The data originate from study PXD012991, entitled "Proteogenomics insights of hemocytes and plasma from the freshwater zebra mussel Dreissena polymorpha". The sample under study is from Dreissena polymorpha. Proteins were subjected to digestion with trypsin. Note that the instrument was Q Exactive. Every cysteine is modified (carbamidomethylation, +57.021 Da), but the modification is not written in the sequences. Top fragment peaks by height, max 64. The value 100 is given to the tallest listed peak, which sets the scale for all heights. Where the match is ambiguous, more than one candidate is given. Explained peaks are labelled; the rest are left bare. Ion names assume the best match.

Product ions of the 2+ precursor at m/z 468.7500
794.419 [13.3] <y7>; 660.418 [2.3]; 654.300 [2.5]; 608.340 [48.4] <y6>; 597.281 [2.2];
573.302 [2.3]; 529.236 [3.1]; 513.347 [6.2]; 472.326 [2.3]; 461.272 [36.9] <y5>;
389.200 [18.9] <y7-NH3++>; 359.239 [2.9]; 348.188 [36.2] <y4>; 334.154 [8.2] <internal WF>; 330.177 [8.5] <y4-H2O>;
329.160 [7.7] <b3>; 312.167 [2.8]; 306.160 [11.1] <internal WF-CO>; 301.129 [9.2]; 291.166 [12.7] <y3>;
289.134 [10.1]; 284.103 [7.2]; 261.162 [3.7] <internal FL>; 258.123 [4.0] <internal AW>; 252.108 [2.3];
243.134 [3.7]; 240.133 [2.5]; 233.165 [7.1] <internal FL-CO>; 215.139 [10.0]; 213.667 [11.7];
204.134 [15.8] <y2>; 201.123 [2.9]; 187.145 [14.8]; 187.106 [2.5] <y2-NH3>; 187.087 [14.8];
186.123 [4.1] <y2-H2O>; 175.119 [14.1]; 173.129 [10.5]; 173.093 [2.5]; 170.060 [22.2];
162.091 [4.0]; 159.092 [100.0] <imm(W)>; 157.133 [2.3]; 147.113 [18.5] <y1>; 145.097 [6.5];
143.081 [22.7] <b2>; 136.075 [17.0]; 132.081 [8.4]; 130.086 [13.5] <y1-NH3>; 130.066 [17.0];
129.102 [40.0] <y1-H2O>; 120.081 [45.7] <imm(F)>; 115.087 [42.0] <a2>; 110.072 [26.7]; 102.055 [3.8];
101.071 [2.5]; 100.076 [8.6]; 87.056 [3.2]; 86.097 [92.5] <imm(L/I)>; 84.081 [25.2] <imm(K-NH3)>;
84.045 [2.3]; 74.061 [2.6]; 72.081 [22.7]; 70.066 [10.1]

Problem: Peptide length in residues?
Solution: Residue count: 9.

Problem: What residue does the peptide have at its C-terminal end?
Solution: It is lysine (K).

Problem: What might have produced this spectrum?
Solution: {"AAWFLGSGK": 0.99}